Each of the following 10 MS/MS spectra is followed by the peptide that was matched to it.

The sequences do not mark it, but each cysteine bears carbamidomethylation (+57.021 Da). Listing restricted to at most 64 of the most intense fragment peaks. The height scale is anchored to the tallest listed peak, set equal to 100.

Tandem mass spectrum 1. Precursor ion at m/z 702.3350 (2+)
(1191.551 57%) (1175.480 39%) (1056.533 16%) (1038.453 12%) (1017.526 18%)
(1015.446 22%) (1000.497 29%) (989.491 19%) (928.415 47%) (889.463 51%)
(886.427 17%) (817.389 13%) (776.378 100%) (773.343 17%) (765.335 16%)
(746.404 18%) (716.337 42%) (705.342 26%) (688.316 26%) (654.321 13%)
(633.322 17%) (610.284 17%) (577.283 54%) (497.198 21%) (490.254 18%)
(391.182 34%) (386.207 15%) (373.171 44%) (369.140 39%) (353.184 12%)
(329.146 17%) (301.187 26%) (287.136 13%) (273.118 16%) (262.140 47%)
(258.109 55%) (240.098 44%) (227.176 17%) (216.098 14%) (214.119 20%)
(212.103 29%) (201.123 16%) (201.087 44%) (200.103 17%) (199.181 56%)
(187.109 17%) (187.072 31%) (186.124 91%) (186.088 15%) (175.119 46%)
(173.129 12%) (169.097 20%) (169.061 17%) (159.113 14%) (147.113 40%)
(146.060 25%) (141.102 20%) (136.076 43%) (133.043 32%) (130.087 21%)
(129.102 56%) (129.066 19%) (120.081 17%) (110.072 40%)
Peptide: EGAEQLAQSVEDK
Certainty: near certain
Close rivals: none in contention
Modified residues: none
Formula: C57H94N16O25
Calculated monoisotopic mass: 1402.6576 Da
Explained intensity: 44%
Measured neutral mass: 1402.655 Da
Ions assigned: 129.102 [y1-H2O], 130.087 [y1-NH3], 147.113 [y1], 169.061 [b2-H2O], 187.072 [b2], 240.098 [b3-H2O], 258.109 [b3], 262.140 [y2], 287.136 [AQS internal], 329.146 [AEQ internal], 369.140 [b4-H2O], 373.171 [y3-H2O], 386.207 [AQSV internal], 391.182 [y3], 490.254 [y4], 497.198 [b5-H2O], 577.283 [y5], 610.284 [b6-H2O], 688.316 [y6-NH3], 705.342 [y6], 776.378 [y7], 889.463 [y8], 1000.497 [y9-NH3], 1017.526 [y9]

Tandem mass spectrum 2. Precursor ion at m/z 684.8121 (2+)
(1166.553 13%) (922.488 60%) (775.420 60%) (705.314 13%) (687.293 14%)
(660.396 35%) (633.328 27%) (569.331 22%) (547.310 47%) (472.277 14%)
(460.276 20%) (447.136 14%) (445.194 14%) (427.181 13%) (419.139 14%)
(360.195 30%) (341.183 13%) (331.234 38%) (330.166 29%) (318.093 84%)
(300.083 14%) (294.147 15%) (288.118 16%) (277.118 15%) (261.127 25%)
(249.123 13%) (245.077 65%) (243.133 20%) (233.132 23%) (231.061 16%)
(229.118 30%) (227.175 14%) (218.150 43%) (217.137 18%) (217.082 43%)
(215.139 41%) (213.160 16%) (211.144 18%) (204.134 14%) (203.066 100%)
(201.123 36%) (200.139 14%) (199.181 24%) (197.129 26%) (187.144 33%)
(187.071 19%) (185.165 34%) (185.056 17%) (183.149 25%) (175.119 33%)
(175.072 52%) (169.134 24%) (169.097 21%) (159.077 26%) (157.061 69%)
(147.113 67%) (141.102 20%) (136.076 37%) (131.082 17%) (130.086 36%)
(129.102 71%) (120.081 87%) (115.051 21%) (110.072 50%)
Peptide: SDDEFDLSELAK
Certainty: near certain
Close rivals: none in contention
Modified residues: none
Formula: C58H89N13O25
Calculated monoisotopic mass: 1367.6093 Da
Explained intensity: 61%
Taxon: Spodoptera frugiperda
Measured neutral mass: 1367.610 Da
Ions assigned: 120.081 [imm(F)], 129.102 [y1-H2O], 130.086 [y1-NH3], 147.113 [y1], 175.072 [a2], 185.056 [b2-H2O], 200.139 [y2-H2O], 201.123 [y2-NH3], 203.066 [b2], 215.139 [EL-CO internal], 217.082 [SE internal], 218.150 [y2], 229.118 [DL internal], 231.061 [DD internal], 243.133 [EL internal], 245.077 [DE internal], 249.123 [EF-CO internal], 277.118 [EF internal], 300.083 [b3-H2O], 318.093 [b3], 330.166 [LSE internal], 331.234 [y3], 419.139 [a4], 445.194 [DLSE internal], 447.136 [b4], 460.276 [y4], 547.310 [y5], 660.396 [y6], 775.420 [y7], 922.488 [y8], 1166.553 [y10]

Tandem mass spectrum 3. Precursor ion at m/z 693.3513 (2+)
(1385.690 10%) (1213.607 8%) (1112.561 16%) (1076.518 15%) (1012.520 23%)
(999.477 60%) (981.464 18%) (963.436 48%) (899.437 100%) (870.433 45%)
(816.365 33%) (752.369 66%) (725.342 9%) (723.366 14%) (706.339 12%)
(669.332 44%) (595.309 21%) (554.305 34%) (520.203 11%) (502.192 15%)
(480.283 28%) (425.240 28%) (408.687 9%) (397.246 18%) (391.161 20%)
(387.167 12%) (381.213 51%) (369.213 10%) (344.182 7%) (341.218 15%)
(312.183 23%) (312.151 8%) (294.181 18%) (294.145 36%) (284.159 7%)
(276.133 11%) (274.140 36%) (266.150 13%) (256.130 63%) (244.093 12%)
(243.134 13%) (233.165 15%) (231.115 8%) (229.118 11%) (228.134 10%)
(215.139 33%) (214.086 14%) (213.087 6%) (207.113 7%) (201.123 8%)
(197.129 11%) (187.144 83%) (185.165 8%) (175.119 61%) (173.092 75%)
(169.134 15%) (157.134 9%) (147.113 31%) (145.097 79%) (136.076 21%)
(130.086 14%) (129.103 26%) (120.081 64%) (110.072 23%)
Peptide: TATIEFQDVSFK
Certainty: near certain
Close rivals: none in contention
Modified residues: none
Formula: C63H96N14O21
Calculated monoisotopic mass: 1384.6874 Da
Explained intensity: 44%
Measured neutral mass: 1384.688 Da
Ions assigned: 120.081 [imm(F)], 129.103 [y1-H2O], 130.086 [y1-NH3], 145.097 [a2], 147.113 [y1], 173.092 [b2], 256.130 [b3-H2O], 274.140 [b3], 294.181 [y2], 344.182 [TIE internal], 369.213 [b4-H2O], 381.213 [y3], 391.161 [FQD internal], 480.283 [y4], 520.203 [EFQD internal], 595.309 [y5], 706.339 [y6-NH3], 723.366 [y6], 870.433 [y7], 981.464 [y8-H2O], 999.477 [y8], 1112.561 [y9], 1213.607 [y10], 1385.690 [prec]

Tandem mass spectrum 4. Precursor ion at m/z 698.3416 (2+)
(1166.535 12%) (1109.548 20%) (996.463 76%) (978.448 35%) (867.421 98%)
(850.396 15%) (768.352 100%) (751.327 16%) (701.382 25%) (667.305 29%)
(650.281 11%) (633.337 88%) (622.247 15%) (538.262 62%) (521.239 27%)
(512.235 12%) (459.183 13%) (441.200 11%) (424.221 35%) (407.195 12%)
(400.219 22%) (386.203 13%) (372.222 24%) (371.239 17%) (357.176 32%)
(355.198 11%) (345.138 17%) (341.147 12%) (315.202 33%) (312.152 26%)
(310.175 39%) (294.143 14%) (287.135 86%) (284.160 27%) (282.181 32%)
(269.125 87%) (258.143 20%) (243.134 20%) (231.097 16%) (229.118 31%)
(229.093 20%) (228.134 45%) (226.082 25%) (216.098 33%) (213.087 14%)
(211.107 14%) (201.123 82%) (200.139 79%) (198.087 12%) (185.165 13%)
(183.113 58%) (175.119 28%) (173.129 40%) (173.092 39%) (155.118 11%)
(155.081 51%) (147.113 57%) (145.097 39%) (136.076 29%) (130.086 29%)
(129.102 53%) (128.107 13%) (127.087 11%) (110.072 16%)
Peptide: ATNLEVTENNYK
Certainty: near certain
Close rivals: none in contention
Modified residues: none
Formula: C59H94N16O23
Calculated monoisotopic mass: 1394.6678 Da
Explained intensity: 77%
Measured neutral mass: 1394.669 Da
Ions assigned: 129.102 [y1-H2O], 130.086 [y1-NH3], 136.076 [imm(Y)], 145.097 [a2], 147.113 [y1], 155.081 [b2-H2O], 173.092 [b2], 173.129 [VT-CO internal], 183.113 [VT-H2O internal], 198.087 [TN-H2O internal], 200.139 [NL-CO internal], 201.123 [VT internal], 211.107 [EV-H2O internal], 213.087 [TE-H2O internal], 216.098 [TN internal], 228.134 [NL internal], 229.093 [NN internal], 229.118 [EV internal], 231.097 [TE internal], 243.134 [LE internal], 269.125 [b3-H2O], 287.135 [b3], 310.175 [y2], 345.138 [TEN internal], 357.176 [NLE internal], 372.222 [a4], 400.219 [b4], 407.195 [y3-NH3], 424.221 [y3], 459.183 [TENN internal], 512.235 [b5-NH3], 521.239 [y4-NH3], 538.262 [y4], 650.281 [y5-NH3], 667.305 [y5], 751.327 [y6-NH3], 768.352 [y6], 850.396 [y7-NH3], 867.421 [y7], 978.448 [y8-H2O], 996.463 [y8], 1109.548 [y9]

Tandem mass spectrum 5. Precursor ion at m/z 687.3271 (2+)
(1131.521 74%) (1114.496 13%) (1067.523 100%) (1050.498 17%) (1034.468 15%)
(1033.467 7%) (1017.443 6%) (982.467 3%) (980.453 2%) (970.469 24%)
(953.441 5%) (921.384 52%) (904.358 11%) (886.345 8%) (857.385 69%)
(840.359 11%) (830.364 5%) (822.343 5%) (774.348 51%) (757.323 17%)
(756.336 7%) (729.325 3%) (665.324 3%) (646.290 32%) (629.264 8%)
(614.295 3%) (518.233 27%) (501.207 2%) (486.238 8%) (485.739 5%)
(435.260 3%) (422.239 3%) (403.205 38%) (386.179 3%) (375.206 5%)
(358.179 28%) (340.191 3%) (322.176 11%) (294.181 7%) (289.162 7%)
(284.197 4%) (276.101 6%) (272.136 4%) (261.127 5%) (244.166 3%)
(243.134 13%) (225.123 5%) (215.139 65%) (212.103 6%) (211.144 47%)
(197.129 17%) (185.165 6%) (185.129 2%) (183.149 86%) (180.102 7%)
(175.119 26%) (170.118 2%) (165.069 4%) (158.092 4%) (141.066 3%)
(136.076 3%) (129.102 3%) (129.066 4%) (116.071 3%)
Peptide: ELPLM[Oxidation]QQDNNR
Certainty: near certain
Close rivals: none in contention
Modified residues: oxidation on M5
Formula: C55H92N18O21S
Calculated monoisotopic mass: 1372.6405 Da
Explained intensity: 86%
Taxon: Spodoptera frugiperda
Measured neutral mass: 1372.640 Da
Ions assigned: 158.092 [y1-NH3], 175.119 [y1], 183.149 [LP-CO internal], 211.144 [LP internal], 215.139 [a2], 225.123 [b2-H2O], 243.134 [b2], 261.127 [LM[Oxidation] internal], 272.136 [y2-NH3], 276.101 [M[Oxidation]Q internal], 289.162 [y2], 322.176 [b3-H2O], 340.191 [b3], 358.179 [PLM[Oxidation] internal], 386.179 [y3-NH3], 403.205 [y3], 435.260 [b4-H2O], 486.238 [PLM[Oxidation]Q internal], 501.207 [y4-NH3], 518.233 [y4], 614.295 [y10-NH3 2+], 629.264 [y5-NH3], 646.290 [y5], 729.325 [PLM[Oxidation]QQD internal], 756.336 [y6-H2O], 757.323 [y6-NH3], 774.348 [y6], 857.385 [y7-CH4SO], 904.358 [y7-NH3], 921.384 [y7], 953.441 [b8-H2O], 970.469 [y8-CH4SO], 1017.443 [y8-NH3], 1034.468 [y8], 1067.523 [y9-CH4SO], 1114.496 [y9-NH3], 1131.521 [y9]

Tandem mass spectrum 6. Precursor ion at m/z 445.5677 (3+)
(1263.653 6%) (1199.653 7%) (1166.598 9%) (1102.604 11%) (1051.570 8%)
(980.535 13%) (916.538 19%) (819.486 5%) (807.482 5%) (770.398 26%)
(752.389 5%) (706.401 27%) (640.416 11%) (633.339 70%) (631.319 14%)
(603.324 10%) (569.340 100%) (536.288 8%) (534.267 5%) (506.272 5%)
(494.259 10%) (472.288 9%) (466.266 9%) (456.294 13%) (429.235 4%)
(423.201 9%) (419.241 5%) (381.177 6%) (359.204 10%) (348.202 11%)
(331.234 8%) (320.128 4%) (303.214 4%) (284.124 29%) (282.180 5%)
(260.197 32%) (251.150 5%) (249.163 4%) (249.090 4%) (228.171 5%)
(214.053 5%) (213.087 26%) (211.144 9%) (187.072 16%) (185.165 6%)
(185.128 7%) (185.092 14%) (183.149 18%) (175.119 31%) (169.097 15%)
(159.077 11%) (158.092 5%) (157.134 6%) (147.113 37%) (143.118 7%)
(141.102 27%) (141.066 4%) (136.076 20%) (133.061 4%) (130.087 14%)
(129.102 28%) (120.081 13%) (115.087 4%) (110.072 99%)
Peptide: APDAPLHPLTM[Oxidation]R
Certainty: near certain
Close rivals: none in contention
Modified residues: oxidation on M11
Formula: C58H95N17O17S
Calculated monoisotopic mass: 1333.6813 Da
Explained intensity: 61%
Measured neutral mass: 1333.681 Da
Ions assigned: 110.072 [imm(H)], 141.102 [a2], 158.092 [y1-NH3], 169.097 [b2], 175.119 [y1], 282.180 [APL internal], 284.124 [b3], 348.202 [PLH internal], 359.204 [y3-CH4SO], 381.177 [PDAP internal], 419.241 [APLH internal], 423.201 [y3], 472.288 [y4-CH4SO], 494.259 [PDAPL internal], 536.288 [y4], 569.340 [y5-CH4SO], 631.319 [PDAPLH internal], 633.339 [y5], 706.401 [y6-CH4SO], 752.389 [y6-H2O], 770.398 [y6], 819.486 [y7-CH4SO], 916.538 [y8-CH4SO], 980.535 [y8], 1051.570 [y9], 1102.604 [y10-CH4SO], 1166.598 [y10], 1199.653 [y11-CH4SO], 1263.653 [y11]

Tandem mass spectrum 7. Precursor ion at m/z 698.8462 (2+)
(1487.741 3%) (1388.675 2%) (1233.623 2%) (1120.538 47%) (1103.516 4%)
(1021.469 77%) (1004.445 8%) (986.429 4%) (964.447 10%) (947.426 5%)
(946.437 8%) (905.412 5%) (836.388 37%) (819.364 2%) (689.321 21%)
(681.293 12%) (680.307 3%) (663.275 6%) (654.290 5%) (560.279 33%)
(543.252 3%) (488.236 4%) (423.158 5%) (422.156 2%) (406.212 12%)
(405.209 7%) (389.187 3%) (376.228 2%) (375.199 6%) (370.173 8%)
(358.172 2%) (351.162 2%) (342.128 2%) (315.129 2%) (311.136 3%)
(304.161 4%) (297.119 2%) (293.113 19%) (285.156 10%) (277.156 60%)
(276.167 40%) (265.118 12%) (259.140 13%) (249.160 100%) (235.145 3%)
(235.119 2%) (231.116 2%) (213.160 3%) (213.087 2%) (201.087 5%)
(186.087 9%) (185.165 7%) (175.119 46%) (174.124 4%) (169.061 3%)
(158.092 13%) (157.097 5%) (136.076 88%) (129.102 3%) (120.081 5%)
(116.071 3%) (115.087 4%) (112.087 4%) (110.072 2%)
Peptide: YLVGQFEGQAER
Certainty: near certain
Close rivals: none in contention
Modified residues: none
Formula: C62H93N17O20
Calculated monoisotopic mass: 1395.6783 Da
Explained intensity: 76%
Measured neutral mass: 1395.678 Da
Ions assigned: 112.087 [imm(R-NH3)], 120.081 [imm(F)], 129.102 [VG-CO internal], 136.076 [imm(Y)], 157.097 [VG internal], 158.092 [y1-NH3], 175.119 [y1], 185.165 [LV-CO internal], 186.087 [GQ internal], 201.087 [AE internal], 213.160 [LV internal], 249.160 [a2], 277.156 [b2], 285.156 [VGQ internal], 297.119 [EGQ-H2O internal], 304.161 [y2], 315.129 [EGQ internal], 358.172 [y3-NH3], 375.199 [y3], 543.252 [y5-NH3], 560.279 [y5], 689.321 [y6], 819.364 [y7-NH3], 836.388 [y7], 946.437 [y8-H2O], 947.426 [y8-NH3], 964.447 [y8], 1004.445 [y9-NH3], 1021.469 [y9], 1103.516 [y10-NH3], 1120.538 [y10], 1233.623 [y11]

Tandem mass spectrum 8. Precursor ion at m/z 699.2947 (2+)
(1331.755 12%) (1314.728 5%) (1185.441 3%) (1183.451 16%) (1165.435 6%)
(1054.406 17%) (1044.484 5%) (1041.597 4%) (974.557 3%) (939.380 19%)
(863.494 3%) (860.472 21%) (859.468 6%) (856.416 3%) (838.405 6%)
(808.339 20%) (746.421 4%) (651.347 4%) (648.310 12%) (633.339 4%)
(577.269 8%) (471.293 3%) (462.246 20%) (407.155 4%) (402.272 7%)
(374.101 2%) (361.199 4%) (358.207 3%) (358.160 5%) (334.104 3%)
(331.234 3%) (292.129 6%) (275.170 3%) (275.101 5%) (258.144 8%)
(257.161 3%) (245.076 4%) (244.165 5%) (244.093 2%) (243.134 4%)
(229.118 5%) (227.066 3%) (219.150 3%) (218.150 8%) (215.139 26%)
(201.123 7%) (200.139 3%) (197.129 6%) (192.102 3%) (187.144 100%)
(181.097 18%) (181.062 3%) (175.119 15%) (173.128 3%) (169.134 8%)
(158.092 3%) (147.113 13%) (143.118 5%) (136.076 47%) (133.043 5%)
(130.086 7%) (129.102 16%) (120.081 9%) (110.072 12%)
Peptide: TLEDMCADTWR
Certainty: near certain
Close rivals: none in contention
Modified residues: only the fixed ones
Formula: C57H88N16O21S2
Calculated monoisotopic mass: 1396.5751 Da
Explained intensity: 49%
Measured neutral mass: 1396.575 Da
Ions assigned: 133.043 [imm(C(cam))], 158.092 [y1-NH3], 175.119 [y1], 187.144 [a2], 197.129 [b2-H2O], 215.139 [b2], 227.066 [ED-H2O internal], 243.134 [LE internal], 245.076 [ED internal], 358.160 [LED internal], 361.199 [y2], 462.246 [y3], 577.269 [y4], 648.310 [y5], 808.339 [y6], 939.380 [y7], 1054.406 [y8], 1165.435 [y9-H2O], 1183.451 [y9]

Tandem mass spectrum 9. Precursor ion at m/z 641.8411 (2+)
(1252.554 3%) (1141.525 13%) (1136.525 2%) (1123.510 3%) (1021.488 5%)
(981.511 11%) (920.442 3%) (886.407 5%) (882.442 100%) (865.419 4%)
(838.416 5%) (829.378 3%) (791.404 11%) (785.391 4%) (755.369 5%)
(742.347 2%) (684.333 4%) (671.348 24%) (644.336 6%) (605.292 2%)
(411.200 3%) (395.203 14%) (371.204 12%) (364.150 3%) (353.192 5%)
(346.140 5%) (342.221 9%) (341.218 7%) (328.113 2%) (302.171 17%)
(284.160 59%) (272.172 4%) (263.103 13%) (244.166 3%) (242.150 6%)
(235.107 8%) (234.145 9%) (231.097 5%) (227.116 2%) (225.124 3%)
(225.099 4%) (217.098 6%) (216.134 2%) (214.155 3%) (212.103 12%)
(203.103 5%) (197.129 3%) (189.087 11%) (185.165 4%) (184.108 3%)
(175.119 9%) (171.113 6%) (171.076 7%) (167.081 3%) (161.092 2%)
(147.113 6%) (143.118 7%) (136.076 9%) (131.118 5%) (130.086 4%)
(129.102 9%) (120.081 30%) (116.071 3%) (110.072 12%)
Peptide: STIVPNPNSTPR
Certainty: near certain
Close rivals: none in contention
Modified residues: none
Formula: C54H91N17O19
Calculated monoisotopic mass: 1281.6677 Da
Explained intensity: 47%
Measured neutral mass: 1281.668 Da
Ions assigned: 161.092 [a2], 171.076 [b2-H2O], 175.119 [y1], 184.108 [PN-CO internal], 189.087 [b2], 197.129 [VP internal], 212.103 [PN internal], 272.172 [y2], 284.160 [b3-H2O], 302.171 [b3], 671.348 [y6], 785.391 [y7], 865.419 [y8-NH3], 882.442 [y8], 981.511 [y9]

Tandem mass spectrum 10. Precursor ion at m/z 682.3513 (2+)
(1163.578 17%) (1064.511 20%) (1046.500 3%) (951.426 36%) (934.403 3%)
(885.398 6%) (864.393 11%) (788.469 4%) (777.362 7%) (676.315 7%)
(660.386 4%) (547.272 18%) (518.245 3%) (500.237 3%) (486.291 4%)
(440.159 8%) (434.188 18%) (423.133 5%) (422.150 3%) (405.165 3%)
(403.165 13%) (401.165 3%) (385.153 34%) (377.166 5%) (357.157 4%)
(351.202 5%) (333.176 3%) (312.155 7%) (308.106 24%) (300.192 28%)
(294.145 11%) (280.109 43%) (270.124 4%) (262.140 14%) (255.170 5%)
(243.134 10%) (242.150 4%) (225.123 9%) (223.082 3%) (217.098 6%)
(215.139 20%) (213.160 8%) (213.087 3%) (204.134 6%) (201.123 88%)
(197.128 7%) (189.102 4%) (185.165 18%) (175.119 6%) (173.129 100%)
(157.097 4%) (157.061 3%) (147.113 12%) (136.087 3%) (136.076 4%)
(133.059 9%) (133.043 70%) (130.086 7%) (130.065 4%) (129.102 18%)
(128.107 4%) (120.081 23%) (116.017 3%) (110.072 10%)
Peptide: TVVLSSTELGDDK
Certainty: near certain
Close rivals: none in contention
Modified residues: none
Formula: C57H98N14O24
Calculated monoisotopic mass: 1362.6878 Da
Explained intensity: 56%
Taxon: Spodoptera frugiperda
Measured neutral mass: 1362.688 Da
Ions assigned: 129.102 [y1-H2O], 130.086 [y1-NH3], 147.113 [y1], 173.129 [a2], 185.165 [VL-CO internal], 201.123 [b2], 213.160 [VL internal], 215.139 [EL-CO internal], 225.123 [EL-H2O internal], 243.134 [EL internal], 262.140 [y2], 300.192 [b3], 377.166 [y3], 401.165 [LGDD internal], 434.188 [y4], 547.272 [y5], 676.315 [y6], 777.362 [y7], 864.393 [y8], 934.403 [y9-NH3], 951.426 [y9], 1046.500 [y10-H2O], 1064.511 [y10], 1163.578 [y11]

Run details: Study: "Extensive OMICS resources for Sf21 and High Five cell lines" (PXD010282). Organisms in this study: Spodoptera frugiperda and Trichoplusia ni. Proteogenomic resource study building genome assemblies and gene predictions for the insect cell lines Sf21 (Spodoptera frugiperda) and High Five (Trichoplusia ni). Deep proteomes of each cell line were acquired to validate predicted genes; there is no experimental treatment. Proteins were subjected to digestion with trypsin. Fragment peaks have been charge-reduced to 1+ wherever their charge could be determined.